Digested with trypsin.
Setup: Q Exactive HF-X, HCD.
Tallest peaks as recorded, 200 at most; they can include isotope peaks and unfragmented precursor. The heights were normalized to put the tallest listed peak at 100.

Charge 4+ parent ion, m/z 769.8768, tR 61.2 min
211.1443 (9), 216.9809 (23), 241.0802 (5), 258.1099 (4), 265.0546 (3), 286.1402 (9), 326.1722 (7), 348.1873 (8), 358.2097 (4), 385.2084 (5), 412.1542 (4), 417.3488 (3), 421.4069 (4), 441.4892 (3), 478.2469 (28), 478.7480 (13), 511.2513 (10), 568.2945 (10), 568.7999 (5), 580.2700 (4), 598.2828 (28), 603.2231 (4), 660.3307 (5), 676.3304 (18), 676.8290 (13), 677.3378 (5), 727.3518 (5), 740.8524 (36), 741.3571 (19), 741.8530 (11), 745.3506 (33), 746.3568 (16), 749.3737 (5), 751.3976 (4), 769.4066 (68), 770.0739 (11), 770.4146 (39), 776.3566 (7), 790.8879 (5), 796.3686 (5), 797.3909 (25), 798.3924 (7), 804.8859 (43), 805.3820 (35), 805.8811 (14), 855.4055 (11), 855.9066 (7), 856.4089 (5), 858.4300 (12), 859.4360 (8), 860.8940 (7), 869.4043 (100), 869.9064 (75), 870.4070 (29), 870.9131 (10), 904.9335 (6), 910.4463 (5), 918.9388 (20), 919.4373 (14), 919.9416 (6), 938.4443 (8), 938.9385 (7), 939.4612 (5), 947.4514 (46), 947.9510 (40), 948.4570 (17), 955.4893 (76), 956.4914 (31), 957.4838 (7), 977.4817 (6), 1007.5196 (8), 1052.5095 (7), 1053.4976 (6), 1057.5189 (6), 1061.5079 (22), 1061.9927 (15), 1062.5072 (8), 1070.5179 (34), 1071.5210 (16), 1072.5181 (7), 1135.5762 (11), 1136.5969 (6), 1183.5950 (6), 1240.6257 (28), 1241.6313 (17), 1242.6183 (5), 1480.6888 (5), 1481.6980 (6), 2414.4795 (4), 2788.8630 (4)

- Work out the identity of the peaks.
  [(348.1873, "y3"), (511.2513, "y4"), (598.2828, "y5"), (745.3506, "y6"), (858.4300, "y7"), (955.4893, "y8"), (478.2469, "y8++"), (1070.5179, "y9"), (1183.5950, "y10"), (1240.6257, "y11"), (660.3307, "b6"), (797.3909, "b7"), (1007.5196, "b9"), (1135.5762, "b10"), (568.2945, "b10++"), (676.3304, "b12++"), (1480.6888, "b13"), (740.8524, "b13++"), (804.8859, "b14++"), (869.4043, "b15++"), (918.9388, "b16++"), (947.4514, "b17++"), (1061.5079, "b19++"), (910.4463, "b24+++"), (939.4612, "b25+++"), (580.2700, "y5-H2O"), (727.3518, "y6-H2O"), (1052.5095, "y9-H2O"), (1053.4976, "y9-NH3"), (796.3686, "b14-NH3++"), (860.8940, "b15-NH3++"), (211.1443, "internal PL"), (258.1099, "internal EQ"), (286.1402, "internal EVG"), (326.1722, "internal IDP"), (358.2097, "internal PLF"), (385.2084, "internal VGID"), (478.7480, "y8++ iso1"), (568.7999, "b10++ iso1"), (676.8290, "b12++ iso1"), (741.3571, "b13++ iso1"), (741.8530, "b13++ iso2"), (746.3568, "y6 iso1"), (798.3924, "b7 iso1"), (805.3820, "b14++ iso1"), (805.8811, "b14++ iso2"), (859.4360, "y7 iso1"), (869.9064, "b15++ iso1"), (870.4070, "b15++ iso2"), (870.9131, "b15++ iso3"), (919.4373, "b16++ iso1"), (919.9416, "b16++ iso2"), (947.9510, "b17++ iso1"), (948.4570, "b17++ iso2"), (956.4914, "y8 iso1"), (1071.5210, "y9 iso1"), (1072.5181, "y9 iso2"), (1241.6313, "y11 iso1"), (1481.6980, "b13 iso1")]

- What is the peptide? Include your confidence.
  SVSETRHPLQSEEQEVGIDPLFSYSNK 0.99

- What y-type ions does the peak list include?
  y3, y4, y5, y6, y7, y8, y9, y10 and y11.

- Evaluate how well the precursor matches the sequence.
  The calculated value is m/z 769.8769, and the resulting error is -0.1 ppm.